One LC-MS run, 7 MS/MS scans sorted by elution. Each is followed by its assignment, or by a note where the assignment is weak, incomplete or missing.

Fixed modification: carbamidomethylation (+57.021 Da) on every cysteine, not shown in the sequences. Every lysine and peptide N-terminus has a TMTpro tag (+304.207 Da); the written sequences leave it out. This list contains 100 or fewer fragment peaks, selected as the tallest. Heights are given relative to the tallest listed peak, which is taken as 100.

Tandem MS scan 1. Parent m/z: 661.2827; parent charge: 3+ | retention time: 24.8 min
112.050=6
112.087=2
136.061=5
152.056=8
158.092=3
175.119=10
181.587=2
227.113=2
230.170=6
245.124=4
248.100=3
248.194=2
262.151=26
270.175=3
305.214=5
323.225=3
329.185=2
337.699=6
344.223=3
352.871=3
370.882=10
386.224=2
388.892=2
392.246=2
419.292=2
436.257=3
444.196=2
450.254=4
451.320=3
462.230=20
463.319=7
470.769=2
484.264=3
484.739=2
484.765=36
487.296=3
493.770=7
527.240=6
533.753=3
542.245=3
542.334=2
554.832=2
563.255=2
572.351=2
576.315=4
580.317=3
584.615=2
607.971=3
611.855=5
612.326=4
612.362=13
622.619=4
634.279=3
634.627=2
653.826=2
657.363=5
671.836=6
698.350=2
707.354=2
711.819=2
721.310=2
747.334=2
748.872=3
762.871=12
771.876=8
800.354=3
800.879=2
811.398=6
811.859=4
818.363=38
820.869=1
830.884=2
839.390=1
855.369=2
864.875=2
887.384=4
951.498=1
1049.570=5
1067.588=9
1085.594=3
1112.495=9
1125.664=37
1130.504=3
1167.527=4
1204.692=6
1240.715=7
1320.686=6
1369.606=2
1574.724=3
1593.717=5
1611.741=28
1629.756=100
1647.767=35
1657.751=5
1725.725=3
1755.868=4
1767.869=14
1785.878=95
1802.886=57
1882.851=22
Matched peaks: 175.119 y1 +R; 262.151 y2 +S; 462.230 y4 +AE; 634.279 y6 +GD; 721.310 y7 +S; 818.363 y8 +P; 392.246 b1 +S; 158.092 y1-NH3; 245.124 y2-NH3; 800.354 y8-H2O; 887.384 y9-H3PO4; 444.196 y9-H3PO4²⁺; 1112.495 y11-H3PO4; 337.699 b4-H3PO4²⁺; 386.224 b5-H3PO4²⁺; 450.254 b6-H3PO4²⁺; 533.753 b7-H3PO4²⁺; 711.819 b11-H3PO4²⁺; 747.334 b12-H3PO4²⁺; 811.859 b13-H3PO4²⁺; 855.369 b14-H3PO4²⁺; 112.087 R-NH3 immonium; 305.214 intact tag
Best candidate: SGS(+79.97)RPQS(+79.97)PSGDAESR, probability 0.90 or S(+79.97)GSRPQS(+79.97)PSGDAESR, probability 0.10

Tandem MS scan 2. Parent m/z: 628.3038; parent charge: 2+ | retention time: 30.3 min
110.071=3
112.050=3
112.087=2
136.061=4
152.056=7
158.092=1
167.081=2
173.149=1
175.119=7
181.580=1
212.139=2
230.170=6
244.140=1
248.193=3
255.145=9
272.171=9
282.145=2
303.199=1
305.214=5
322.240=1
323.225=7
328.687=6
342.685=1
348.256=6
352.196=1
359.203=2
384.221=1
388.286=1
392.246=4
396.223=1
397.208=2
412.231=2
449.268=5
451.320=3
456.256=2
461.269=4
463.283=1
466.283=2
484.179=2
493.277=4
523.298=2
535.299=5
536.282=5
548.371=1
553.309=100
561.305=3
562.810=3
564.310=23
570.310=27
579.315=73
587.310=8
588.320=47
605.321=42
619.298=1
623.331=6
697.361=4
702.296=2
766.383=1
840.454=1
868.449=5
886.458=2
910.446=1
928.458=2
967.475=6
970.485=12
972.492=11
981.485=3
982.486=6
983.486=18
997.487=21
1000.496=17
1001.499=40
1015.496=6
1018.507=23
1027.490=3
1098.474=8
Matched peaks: 175.119 y1 +R; 272.171 y2 +P; 359.203 y3 +S; 456.256 y4 +P; 553.309 y5 +P; 392.246 b1 +S; 449.268 b2 +G; 158.092 y1-NH3; 255.145 y2-NH3; 535.299 y5-H2O; 536.282 y5-NH3; 702.296 y6-H2O; 766.383 y8-H3PO4; 605.321 b4-H3PO4; 886.458 b7-H3PO4; 579.315 p-H3PO4²⁺; 619.298 p-H2O²⁺; 282.145 internal PPS; 112.087 R-NH3 immonium; 305.214 intact tag
Best candidate: SGSS(+79.97)PPSPR, probability 0.95

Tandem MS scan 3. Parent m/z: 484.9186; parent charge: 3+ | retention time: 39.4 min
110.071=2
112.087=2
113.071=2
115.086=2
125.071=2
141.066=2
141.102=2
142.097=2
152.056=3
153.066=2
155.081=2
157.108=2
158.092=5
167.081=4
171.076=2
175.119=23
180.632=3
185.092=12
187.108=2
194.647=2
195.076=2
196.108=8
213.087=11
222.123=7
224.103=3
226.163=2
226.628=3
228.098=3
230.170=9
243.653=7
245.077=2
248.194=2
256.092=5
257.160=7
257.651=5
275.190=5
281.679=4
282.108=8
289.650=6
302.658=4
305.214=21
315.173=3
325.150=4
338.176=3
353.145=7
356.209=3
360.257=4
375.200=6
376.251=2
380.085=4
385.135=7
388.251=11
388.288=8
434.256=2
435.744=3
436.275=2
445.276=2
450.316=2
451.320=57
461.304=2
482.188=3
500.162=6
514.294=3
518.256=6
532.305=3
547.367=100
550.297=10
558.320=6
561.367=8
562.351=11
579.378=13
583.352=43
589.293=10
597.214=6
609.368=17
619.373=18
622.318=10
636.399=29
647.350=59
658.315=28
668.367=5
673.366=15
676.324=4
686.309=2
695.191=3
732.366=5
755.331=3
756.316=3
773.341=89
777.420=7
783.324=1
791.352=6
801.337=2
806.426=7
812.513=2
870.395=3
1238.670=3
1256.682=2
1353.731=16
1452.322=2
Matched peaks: 451.320 y1 +K; 226.163 y1²⁺; 579.378 y2 +Q; 636.399 y3 +G; 561.367 y2-H2O; 562.351 y2-NH3; 281.679 y2-NH3²⁺; 619.373 y3-NH3; 622.318 b3-H3PO4; 305.214 intact tag
Best candidate: M(+15.99)TS(+79.97)PGQK, probability 0.70 or M(+15.99)T(+79.97)SPGQK, probability 0.30

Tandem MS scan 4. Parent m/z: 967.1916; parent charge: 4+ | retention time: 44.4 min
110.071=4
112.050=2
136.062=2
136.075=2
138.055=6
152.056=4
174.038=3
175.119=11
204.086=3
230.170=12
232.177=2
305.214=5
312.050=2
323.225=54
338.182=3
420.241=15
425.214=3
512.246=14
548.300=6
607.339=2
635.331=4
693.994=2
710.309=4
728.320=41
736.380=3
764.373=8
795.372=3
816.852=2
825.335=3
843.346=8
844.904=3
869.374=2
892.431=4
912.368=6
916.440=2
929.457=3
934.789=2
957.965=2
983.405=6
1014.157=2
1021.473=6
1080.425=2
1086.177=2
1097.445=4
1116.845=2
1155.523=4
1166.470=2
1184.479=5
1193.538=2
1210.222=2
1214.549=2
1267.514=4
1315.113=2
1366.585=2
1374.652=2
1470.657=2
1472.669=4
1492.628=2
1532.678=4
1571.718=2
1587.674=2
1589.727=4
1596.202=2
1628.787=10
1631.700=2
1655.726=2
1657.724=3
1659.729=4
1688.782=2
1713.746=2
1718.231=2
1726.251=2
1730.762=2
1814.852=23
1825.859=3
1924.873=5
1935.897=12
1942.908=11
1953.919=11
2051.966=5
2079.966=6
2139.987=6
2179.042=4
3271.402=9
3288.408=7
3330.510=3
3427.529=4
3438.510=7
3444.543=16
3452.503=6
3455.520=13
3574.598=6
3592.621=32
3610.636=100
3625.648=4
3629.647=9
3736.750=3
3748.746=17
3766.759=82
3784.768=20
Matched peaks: 175.119 y1 +R; 338.182 y2 +Y; 1953.919 y14; 892.431 y20³⁺; 420.241 b1 +D; 1589.727 b10; 795.372 b10²⁺; 1688.782 b11 +V; 844.904 b11²⁺; 1021.473 b21³⁺; 1935.897 y14-H2O; 2079.966 y16-H3PO4; 2179.042 y17-H3PO4; 1571.718 b10-H2O; 1814.852 b13-H3PO4; 983.405 b14-H2O²⁺; 136.075 Y immonium; 305.214 intact tag
Best candidate: DEGDYFCELRVS(+79.97)GANPM(+15.99)SSNKSIS(+79.97)VYR, probability 0.10 or DEGDYFCELRVSGANPM(+15.99)SSNKS(+79.97)IS(+79.97)VYR, probability 0.10 or DEGDYFCELRVSGANPM(+15.99)SS(+79.97)NKSIS(+79.97)VYR, probability 0.10 or DEGDYFCELRVS(+79.97)GANPM(+15.99)SS(+79.97)NKSISVYR, probability 0.10

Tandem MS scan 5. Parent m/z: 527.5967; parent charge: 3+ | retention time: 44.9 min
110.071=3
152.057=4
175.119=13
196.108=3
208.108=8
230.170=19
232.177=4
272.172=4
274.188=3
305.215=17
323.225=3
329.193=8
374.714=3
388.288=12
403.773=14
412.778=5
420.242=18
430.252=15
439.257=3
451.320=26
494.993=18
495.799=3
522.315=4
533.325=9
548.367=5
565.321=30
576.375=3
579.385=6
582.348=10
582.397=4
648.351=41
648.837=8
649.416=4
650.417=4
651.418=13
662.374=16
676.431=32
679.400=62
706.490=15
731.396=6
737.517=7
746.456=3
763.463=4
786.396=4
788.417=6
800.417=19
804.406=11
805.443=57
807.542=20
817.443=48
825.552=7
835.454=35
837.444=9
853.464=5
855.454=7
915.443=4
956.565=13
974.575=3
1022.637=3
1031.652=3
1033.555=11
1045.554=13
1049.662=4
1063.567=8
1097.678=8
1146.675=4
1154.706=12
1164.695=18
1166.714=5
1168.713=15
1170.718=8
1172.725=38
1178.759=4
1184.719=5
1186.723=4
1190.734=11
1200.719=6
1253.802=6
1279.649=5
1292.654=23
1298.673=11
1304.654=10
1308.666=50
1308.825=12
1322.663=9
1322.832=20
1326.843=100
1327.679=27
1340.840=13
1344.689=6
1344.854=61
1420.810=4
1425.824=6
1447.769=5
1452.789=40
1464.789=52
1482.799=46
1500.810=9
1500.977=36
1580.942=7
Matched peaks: 175.119 y1 +R; 272.172 y2 +P; 329.193 y3 +G; 582.348 y5 +PR; 679.400 y6 +P; 420.242 b1 +D; 533.325 b2 +L; 648.351 b3 +D; 565.321 y5-NH3; 662.374 y6-NH3; 374.714 y7-H3PO4²⁺; 835.454 y8-H3PO4; 1063.567 y10-H3PO4; 804.406 b5-H3PO4; 305.215 intact tag
Best candidate: DLDSS(+79.97)PPRGPR, probability 0.95

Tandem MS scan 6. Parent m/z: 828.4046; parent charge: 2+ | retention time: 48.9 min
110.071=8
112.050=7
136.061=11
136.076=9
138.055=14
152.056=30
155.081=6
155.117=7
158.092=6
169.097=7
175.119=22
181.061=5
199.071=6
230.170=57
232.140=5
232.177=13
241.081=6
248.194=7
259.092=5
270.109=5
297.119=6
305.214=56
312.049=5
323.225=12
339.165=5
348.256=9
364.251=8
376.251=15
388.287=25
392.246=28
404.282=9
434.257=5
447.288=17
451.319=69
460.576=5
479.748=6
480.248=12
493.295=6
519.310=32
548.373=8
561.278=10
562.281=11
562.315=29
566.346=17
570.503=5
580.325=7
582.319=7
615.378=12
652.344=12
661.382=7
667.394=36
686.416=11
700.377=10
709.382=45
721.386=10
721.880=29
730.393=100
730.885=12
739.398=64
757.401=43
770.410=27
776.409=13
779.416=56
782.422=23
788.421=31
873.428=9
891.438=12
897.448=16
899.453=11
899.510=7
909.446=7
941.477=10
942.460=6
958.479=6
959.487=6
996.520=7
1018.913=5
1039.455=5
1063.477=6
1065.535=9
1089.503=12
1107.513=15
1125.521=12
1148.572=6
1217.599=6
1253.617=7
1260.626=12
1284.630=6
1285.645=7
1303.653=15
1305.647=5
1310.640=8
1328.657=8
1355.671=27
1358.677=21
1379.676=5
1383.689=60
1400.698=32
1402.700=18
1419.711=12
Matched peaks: 451.319 y1 +K; 566.346 y2 +D; 667.394 y3 +T; 782.422 y4 +D; 897.448 y5 +D; 996.520 y6 +V; 392.246 b1 +S; 493.295 b2 +T; 1065.535 y7-H3PO4; 562.315 b3-H3PO4; 661.382 b4-H3PO4; 776.409 b5-H3PO4; 891.438 b6-H3PO4; 1107.513 b8-H3PO4; 364.251 a1; 779.416 p-H3PO4²⁺; 305.214 intact tag
Best candidate: STS(+79.97)VDDTDK, probability 0.98

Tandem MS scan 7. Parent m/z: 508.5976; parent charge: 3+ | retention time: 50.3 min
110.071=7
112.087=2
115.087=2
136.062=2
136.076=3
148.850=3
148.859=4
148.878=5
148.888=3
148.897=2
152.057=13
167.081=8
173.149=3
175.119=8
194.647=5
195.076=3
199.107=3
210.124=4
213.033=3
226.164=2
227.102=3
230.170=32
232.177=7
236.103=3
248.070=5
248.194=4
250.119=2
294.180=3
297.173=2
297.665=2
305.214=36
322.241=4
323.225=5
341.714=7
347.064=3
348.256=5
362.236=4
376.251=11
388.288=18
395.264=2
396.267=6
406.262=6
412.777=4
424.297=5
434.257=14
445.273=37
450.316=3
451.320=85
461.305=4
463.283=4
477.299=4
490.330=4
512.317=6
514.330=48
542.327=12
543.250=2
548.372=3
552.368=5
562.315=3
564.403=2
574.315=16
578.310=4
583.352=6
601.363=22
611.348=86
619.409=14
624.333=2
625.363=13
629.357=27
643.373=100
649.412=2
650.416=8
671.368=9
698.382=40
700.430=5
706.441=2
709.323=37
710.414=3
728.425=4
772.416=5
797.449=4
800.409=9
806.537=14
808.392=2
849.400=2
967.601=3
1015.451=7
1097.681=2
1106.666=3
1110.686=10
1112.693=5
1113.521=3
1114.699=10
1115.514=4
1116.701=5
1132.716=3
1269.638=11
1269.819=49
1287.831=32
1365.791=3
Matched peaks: 451.320 y1 +K; 226.164 y1²⁺; 611.348 y2 +C; 698.382 y3 +S; 797.449 y4 +V; 376.251 b1 +A; 543.250 b2 +S(+79.97); 297.665 y2-NH3²⁺; 445.273 b2-H3PO4; 542.327 b3-H3PO4; 629.357 b4-H3PO4; 709.323 b4-H2O; 728.425 b5-H3PO4; 808.392 b5-H2O; 348.256 a1; 305.214 intact tag
Best candidate: AS(+79.97)PSVSCK, probability 0.99

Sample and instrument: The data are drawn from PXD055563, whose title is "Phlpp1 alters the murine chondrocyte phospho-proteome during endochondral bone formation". This sample is of Mus musculus origin. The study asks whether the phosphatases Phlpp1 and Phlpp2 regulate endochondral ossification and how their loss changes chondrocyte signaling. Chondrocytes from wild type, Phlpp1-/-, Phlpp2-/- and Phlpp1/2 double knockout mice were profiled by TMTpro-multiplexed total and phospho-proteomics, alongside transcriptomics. The sample: material: chondrocytes; extract: phosphopeptide enriched (Fe-NTA); fraction: 09. Enzyme used for proteolysis: trypsin. Data acquired on Orbitrap Fusion Lumos.